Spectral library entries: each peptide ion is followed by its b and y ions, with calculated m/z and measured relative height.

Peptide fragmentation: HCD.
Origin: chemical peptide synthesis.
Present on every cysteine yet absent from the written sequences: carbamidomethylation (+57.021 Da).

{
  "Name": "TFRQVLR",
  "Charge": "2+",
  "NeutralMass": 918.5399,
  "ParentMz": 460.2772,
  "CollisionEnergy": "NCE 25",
  "ms2": [[175.12, 100, "y1"], [249.12, 11, "b2"], [288.20, 9, "y2"], [316.68, 3, "b5(2+)"], [336.22, 2, "y5(2+)"], [373.22, 2, "b6(2+)"], [387.27, 6, "y3"], [405.22, 15, "b3"], [409.75, 10, "y6(2+)"], [515.33, 32, "y4"], [533.28, 3, "b4"], [632.35, 26, "b5"], [745.44, 87, "b6"]]
}

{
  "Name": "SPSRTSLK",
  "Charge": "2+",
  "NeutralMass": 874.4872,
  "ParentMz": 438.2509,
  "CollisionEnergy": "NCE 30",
  "ms2": [[147.11, 100, "y1"], [185.09, 17, "b2"], [260.20, 12, "y2"], [265.14, 2, "b5(2+)"], [272.12, 1, "b3"], [308.66, 9, "b6(2+)"], [346.21, 5, "y6(2+)"], [347.23, 4, "y3"], [365.20, 2, "b7(2+)"], [394.73, 90, "y7(2+)"], [428.23, 6, "b4"], [448.28, 4, "y4"], [529.27, 8, "b5"], [604.38, 5, "y5"], [616.30, 52, "b6"], [691.41, 42, "y6"], [729.39, 92, "b7"], [788.46, 13, "y7"]]
}

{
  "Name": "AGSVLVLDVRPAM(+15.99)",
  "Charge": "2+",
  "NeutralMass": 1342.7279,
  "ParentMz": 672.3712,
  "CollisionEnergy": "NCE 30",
  "ms2": [[129.07, 2, "b2"], [166.05, 4, "y1"], [216.10, 16, "b3"], [237.09, 1, "y2"], [315.17, 23, "b4"], [334.14, 17, "y3"], [409.22, 1, "y7(2+)"], [428.25, 31, "b5"], [458.75, 1, "y8(2+)"], [490.24, 18, "y4"], [527.32, 12, "b6"], [589.31, 56, "y5"], [704.34, 51, "y6"], [755.43, 2, "b8"], [817.42, 100, "y7"], [916.49, 76, "y8"], [1010.60, 11, "b10"], [1029.58, 45, "y9"], [1128.64, 2, "y10"], [1178.69, 1, "b12"]]
}

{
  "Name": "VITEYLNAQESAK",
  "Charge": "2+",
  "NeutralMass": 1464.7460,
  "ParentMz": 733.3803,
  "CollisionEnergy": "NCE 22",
  "ms2": [[147.11, 6, "y1"], [213.16, 53, "b2"], [218.15, 5, "y2"], [305.18, 13, "y3"], [314.21, 20, "b3"], [434.22, 12, "y4"], [443.25, 17, "b4"], [512.26, 9, "y9(2+)"], [562.28, 15, "y5"], [576.78, 2, "y10(2+)"], [606.31, 24, "b5"], [627.30, 72, "y11(2+)"], [633.32, 18, "y6"], [683.85, 10, "y12(2+)"], [719.40, 16, "b6"], [747.36, 65, "y7"], [833.44, 3, "b7"], [860.45, 56, "y8"], [904.48, 7, "b8"], [1023.51, 56, "y9"], [1032.54, 3, "b9"], [1152.55, 27, "y10"], [1161.58, 4, "b10"], [1253.60, 100, "y11"], [1319.65, 2, "b12"], [1366.68, 2, "y12"]]
}

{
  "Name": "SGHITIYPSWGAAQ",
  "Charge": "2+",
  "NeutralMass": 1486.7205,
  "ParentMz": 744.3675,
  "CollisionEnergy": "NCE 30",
  "ms2": [[147.08, 100, "y1"], [218.11, 77, "y2"], [282.12, 32, "b3"], [289.15, 8, "y3"], [346.17, 12, "y4"], [395.20, 27, "b4"], [435.23, 3, "b8(2+)"], [478.75, 4, "b9(2+)"], [496.25, 30, "b5"], [532.25, 14, "y5"], [571.79, 3, "b10(2+)"], [600.30, 31, "b11(2+)"], [609.34, 47, "b6"], [619.28, 3, "y6"], [635.81, 5, "b12(2+)"], [671.33, 3, "b13(2+)"], [716.34, 31, "y7"], [772.40, 86, "b7"], [869.45, 4, "b8"], [879.40, 12, "y8"], [956.48, 13, "b9"], [1142.56, 6, "b10"], [1199.58, 7, "b11"], [1270.62, 11, "b12"], [1341.66, 10, "b13"]]
}

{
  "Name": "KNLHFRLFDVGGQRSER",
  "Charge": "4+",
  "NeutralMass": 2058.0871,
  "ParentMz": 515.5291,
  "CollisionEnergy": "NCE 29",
  "ms2": [[175.12, 9, "y1"], [356.23, 1, "b3"], [391.19, 1, "y3"], [395.20, 3, "y7(2+)"], [444.74, 41, "y8(2+)"], [473.92, 3, "y12(3+)"], [502.25, 3, "y9(2+)"], [522.94, 8, "y13(3+)"], [568.63, 20, "y14(3+)"], [575.78, 3, "y10(2+)"], [586.32, 9, "b9(2+)"], [606.32, 33, "y15(3+)"], [629.00, 4, "b16(3+)"], [632.33, 4, "y11(2+)"], [644.34, 100, "y16(3+)"]]
}

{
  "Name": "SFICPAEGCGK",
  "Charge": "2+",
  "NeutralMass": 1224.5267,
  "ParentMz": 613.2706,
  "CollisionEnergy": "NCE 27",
  "ms2": [[147.11, 2, "y1"], [204.13, 2, "y2"], [235.11, 42, "b2"], [348.19, 21, "b3"], [359.66, 5, "y7(2+)"], [364.16, 2, "y3"], [421.19, 9, "y4"], [439.68, 23, "y8(2+)"], [496.22, 9, "y9(2+)"], [508.22, 6, "b4"], [550.23, 4, "y5"], [569.75, 1, "y10(2+)"], [621.27, 4, "y6"], [718.32, 100, "y7"], [878.35, 54, "y8"], [991.43, 21, "y9"]]
}

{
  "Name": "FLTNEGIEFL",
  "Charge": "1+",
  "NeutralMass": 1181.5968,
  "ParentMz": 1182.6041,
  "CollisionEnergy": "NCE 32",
  "ms2": [[132.10, 21, "y1"], [261.16, 100, "b2"], [279.17, 36, "y2"], [362.21, 47, "b3"], [476.25, 20, "b4"], [605.29, 57, "b5"], [662.31, 63, "b6"], [707.36, 8, "y6"], [775.40, 23, "b7"], [904.44, 13, "b8"]]
}

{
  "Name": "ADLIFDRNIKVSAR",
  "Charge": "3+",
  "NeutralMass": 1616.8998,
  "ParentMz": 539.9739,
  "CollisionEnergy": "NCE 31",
  "ms2": [[175.12, 4, "y1"], [187.07, 9, "b2"], [280.68, 2, "y5(2+)"], [300.16, 24, "b3"], [333.19, 7, "y3"], [413.24, 3, "b4"], [432.26, 19, "y4"], [472.29, 20, "y8(2+)"], [529.81, 12, "y9(2+)"], [560.35, 11, "y5"], [603.34, 100, "y10(2+)"], [643.37, 1, "b11(2+)"], [659.88, 65, "y11(2+)"], [716.43, 28, "y12(2+)"], [773.94, 17, "y13(2+)"], [787.48, 2, "y7"], [945.48, 3, "b8"], [1058.56, 2, "b9"]]
}

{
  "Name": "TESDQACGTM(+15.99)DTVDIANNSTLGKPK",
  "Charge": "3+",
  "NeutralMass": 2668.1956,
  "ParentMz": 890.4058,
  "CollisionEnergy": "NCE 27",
  "ms2": [[231.10, 62, "b2"], [244.17, 39, "y2"], [318.13, 16, "b3"], [429.28, 16, "y4"], [433.16, 17, "b4"], [479.77, 10, "y9(2+)"], [515.29, 8, "y10(2+)"], [561.22, 14, "b5"], [632.25, 16, "b6"], [792.28, 10, "b7"], [844.49, 11, "y8"], [860.43, 21, "y16(2+)"], [910.96, 13, "y17(2+)"], [939.47, 89, "y18(2+)"], [958.53, 25, "y9"], [1019.48, 100, "y19(2+)"], [1029.57, 35, "y10"], [1055.00, 82, "y20(2+)"], [1119.03, 14, "y21(2+)"], [1142.65, 20, "y11"], [1176.54, 13, "y22(2+)"], [1220.06, 49, "y23(2+)"], [1257.68, 28, "y12"]]
}

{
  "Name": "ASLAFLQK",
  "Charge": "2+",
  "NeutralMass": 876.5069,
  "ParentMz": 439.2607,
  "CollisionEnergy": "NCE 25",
  "ms2": [[147.11, 7, "y1"], [159.08, 30, "b2"], [272.16, 13, "b3"], [275.17, 10, "y2"], [343.20, 6, "b4"], [360.23, 19, "y6(2+)"], [388.26, 13, "y3"], [403.74, 4, "y7(2+)"], [490.27, 2, "b5"], [535.32, 47, "y4"], [606.36, 100, "y5"], [719.45, 62, "y6"], [806.48, 21, "y7"]]
}

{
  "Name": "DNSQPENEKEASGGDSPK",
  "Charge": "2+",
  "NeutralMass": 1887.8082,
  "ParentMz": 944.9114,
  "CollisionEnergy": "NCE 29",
  "ms2": [[147.11, 5, "y1"], [230.08, 25, "b2"], [244.17, 29, "y2"], [317.11, 17, "b3"], [331.20, 19, "y3"], [445.17, 13, "b4"], [647.30, 11, "y7"], [718.34, 10, "y8"], [722.83, 100, "y14(2+)"], [830.38, 27, "y16(2+)"], [847.38, 10, "y9"], [887.40, 27, "y17(2+)"], [975.47, 15, "y10"], [1104.52, 10, "y11"], [1218.56, 7, "y12"], [1444.66, 40, "y14"]]
}

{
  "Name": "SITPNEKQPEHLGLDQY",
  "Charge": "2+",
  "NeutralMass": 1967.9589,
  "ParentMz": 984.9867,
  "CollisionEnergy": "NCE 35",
  "ms2": [[182.08, 8, "y1"], [201.12, 100, "b2"], [302.17, 25, "b3"], [310.14, 11, "y2"], [399.22, 6, "b4"], [425.17, 9, "y3"], [513.27, 3, "b5"], [631.31, 12, "b11(2+)"], [642.31, 5, "b6"], [664.34, 6, "y11(2+)"], [708.36, 11, "y6"], [716.36, 12, "b13(2+)"], [830.42, 10, "b15(2+)"], [834.40, 24, "y14(2+)"], [845.42, 35, "y7"], [884.93, 9, "y15(2+)"], [898.46, 19, "b8"], [974.46, 6, "y8"], [1071.51, 72, "y9"], [1124.56, 5, "b10"], [1261.62, 12, "b11"], [1327.66, 11, "y11"], [1374.70, 6, "b12"], [1570.75, 5, "y13"], [1667.80, 14, "y14"]]
}

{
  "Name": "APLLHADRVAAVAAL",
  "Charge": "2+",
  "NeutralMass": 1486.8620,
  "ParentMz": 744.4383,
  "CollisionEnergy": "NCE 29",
  "ms2": [[132.10, 8, "y1"], [169.10, 13, "b2"], [203.14, 14, "y2"], [274.18, 5, "y3"], [282.18, 24, "b3"], [373.24, 2, "y4"], [395.27, 11, "b4"], [437.75, 4, "b8(2+)"], [487.28, 8, "b9(2+)"], [522.80, 38, "b10(2+)"], [532.32, 9, "b5"], [547.31, 6, "y11(2+)"], [558.32, 100, "b11(2+)"], [603.36, 3, "b6"], [603.85, 2, "y12(2+)"], [607.85, 87, "b12(2+)"], [643.37, 80, "b13(2+)"], [678.89, 34, "b14(2+)"], [708.92, 3, "y14(2+)"], [718.39, 1, "b7"], [770.49, 4, "y8"], [874.49, 2, "b8"], [885.52, 5, "y9"], [956.55, 16, "y10"], [973.56, 2, "b9"], [1044.59, 5, "b10"], [1093.61, 26, "y11"], [1115.63, 10, "b11"], [1206.70, 8, "y12"], [1214.70, 9, "b12"], [1285.74, 6, "b13"], [1319.78, 4, "y13"], [1356.77, 2, "b14"]]
}